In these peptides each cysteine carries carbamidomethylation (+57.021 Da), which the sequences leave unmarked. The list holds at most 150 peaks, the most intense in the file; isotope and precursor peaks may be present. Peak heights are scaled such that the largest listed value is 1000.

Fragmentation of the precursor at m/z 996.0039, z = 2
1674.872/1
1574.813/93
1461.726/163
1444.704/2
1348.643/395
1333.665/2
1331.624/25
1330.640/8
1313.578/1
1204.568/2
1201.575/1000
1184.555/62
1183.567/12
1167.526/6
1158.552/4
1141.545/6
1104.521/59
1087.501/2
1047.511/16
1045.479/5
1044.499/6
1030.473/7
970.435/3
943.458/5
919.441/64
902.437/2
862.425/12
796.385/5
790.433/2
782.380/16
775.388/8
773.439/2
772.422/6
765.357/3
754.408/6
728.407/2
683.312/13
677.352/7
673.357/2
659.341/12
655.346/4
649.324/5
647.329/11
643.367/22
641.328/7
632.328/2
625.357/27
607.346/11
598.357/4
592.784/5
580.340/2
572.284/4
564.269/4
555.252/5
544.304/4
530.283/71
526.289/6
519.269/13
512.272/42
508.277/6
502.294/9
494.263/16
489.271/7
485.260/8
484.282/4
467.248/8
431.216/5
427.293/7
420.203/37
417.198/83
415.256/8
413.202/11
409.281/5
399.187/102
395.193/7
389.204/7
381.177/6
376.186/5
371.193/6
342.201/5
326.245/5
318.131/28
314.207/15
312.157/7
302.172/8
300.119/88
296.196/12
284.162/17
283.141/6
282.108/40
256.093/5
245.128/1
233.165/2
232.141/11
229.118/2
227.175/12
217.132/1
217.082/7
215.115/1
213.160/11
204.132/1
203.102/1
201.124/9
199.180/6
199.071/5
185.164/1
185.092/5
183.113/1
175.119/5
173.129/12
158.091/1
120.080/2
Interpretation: DTTVLLFPGQGSQQVGMGR
Certainty: high
Modified residues: none | Molecular formula: C85H139N25O28S | Monoisotopic mass: 1989.9942 Da | Error: -0.5 ppm | Intensity explained: 88% | Protein match: Probable malonyl-CoA-acyl carrier protein transacylase, mitochondrial (LOC113500975, A0A7E5WAP3) | Neutral mass: 1989.993 Da
Assigned peaks:
120.080  F immonium
158.091  y(1)-NH3
173.129  internal TV-CO
175.119  y(1)
183.113  internal TV-H2O
185.092  internal TT-H2O
185.164  internal VL-CO
199.071  b(2)-H2O
199.180  internal LL-CO
201.124  internal TV
203.102  internal TT
213.160  internal VL
215.115  y(2)-NH3
217.082  b(2)
217.132  internal FP-CO
227.175  internal LL
232.141  y(2)
245.128  internal FP
283.141  internal PGQ
284.162  internal TTV-H2O
296.196  internal TVL-H2O
300.119  b(3)-H2O
302.172  internal TTV
314.207  internal TVL
318.131  b(3)
326.245  internal VLL
389.204  a(4)
399.187  b(4)-H2O
415.256  internal TTVL
417.198  b(4)
420.203  y(4)
427.293  internal TVLL
512.272  b(5)-H2O
519.269  y(5)
530.283  b(5)
555.252  internal PGQGSQ
592.784  y(12)-NH3++
625.357  b(6)-H2O
643.367  b(6)
647.329  y(6)
772.422  b(7)-H2O
775.388  y(7)
790.433  b(7)
862.425  y(8)
919.441  y(9)
1030.473  y(10)-NH3
1087.501  y(11)-NH3
1104.521  y(11)
1183.567  y(12)-H2O
1184.555  y(12)-NH3
1201.575  y(12)
1330.640  y(13)-H2O
1331.624  y(13)-NH3
1348.643  y(13)
1444.704  y(14)-NH3
1461.726  y(14)
1574.813  y(15)

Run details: The study covers Spodoptera frugiperda and Trichoplusia ni. Sample details: strain: High Five; material: cells; extract: tryptic peptides, high pH reversed-phase prefractionated; method: MaxQuant Andromeda peak list, HCD FTMS. The protease here was trypsin. Processing: isotope clusters collapsed and converted to charge 1; other peaks left as measured.